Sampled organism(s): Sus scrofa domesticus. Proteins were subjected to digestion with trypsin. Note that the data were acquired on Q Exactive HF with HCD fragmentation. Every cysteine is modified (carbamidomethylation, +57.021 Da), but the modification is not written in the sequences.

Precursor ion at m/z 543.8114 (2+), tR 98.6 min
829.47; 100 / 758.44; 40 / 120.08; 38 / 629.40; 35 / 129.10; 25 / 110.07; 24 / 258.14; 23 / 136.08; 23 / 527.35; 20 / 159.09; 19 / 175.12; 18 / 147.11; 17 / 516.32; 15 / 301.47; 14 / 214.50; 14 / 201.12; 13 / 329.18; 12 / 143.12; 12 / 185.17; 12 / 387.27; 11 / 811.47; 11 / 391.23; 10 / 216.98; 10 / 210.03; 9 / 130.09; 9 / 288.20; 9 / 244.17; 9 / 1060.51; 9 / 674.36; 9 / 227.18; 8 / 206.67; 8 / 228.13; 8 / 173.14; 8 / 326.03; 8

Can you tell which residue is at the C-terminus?
R, arginine.

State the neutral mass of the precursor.
1085.608 Da; that is (m/z − 1.00728) times 2.

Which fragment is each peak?
y1: 175.12
y2: 288.20
y3: 387.27
y4: 516.32
y5: 629.40
y6: 758.44
y7: 829.47
b3: 258.14
b4: 329.18
y7-H2O: 811.47

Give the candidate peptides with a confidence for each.
SGIAELEVLR
Confidence: 99%

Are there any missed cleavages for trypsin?
None were missed.

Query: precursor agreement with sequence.
The mass error is +0.2 ppm, as the calculated m/z is 543.8113.

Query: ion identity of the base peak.
That peak, m/z 829.47, is y7: the last 7 residues (AELEVLR), charge 1+.